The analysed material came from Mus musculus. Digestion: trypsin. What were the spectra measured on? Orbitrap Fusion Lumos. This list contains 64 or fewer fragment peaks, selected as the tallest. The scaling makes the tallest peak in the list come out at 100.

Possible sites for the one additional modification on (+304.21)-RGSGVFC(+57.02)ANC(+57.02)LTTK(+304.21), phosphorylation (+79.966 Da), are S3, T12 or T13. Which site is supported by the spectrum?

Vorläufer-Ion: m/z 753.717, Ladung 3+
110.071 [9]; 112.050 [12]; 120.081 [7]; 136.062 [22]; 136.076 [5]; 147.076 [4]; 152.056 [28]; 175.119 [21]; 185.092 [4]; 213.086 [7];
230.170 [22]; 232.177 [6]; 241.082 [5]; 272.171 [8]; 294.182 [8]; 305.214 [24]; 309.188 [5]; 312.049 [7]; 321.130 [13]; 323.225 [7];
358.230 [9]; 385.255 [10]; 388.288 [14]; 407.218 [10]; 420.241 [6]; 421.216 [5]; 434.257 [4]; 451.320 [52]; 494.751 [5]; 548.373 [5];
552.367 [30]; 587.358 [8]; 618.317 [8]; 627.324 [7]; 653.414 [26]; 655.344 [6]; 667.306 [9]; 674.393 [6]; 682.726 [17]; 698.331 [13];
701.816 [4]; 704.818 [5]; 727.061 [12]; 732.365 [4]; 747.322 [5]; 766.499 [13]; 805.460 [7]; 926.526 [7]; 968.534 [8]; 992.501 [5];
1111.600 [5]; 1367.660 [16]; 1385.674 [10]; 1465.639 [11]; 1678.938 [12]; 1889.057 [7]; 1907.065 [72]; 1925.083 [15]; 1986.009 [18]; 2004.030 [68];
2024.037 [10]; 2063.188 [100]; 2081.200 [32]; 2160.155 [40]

It is S3, and not T12, that fits y3 at 653.414, y4 at 766.499 and y5 at 926.526. y2 at 552.367, y3 at 653.414 and y4 at 766.499 will fit S3 but will not fit T13. The answer is S3, corresponding to (+304.21)-RGS(+79.97)GVFC(+57.02)ANC(+57.02)LTTK(+304.21).

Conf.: 99%
Peak annotations: {"immonium F": 120.081, "b3-H3PO4 2+": 294.182, "whole tag": 305.214, "b5 2+": 421.216, "y1": 451.320, "b6 2+": 494.751, "y2": 552.367, "b3-H3PO4": 587.358, "b9-H3PO4 2+": 618.317, "y8-H2O 2+": 627.324, "y3": 653.414, "b9 2+": 667.306, "b10-H3PO4 2+": 698.331, "b10 2+": 747.322, "y4": 766.499, "y5": 926.526, "y7": 1111.600}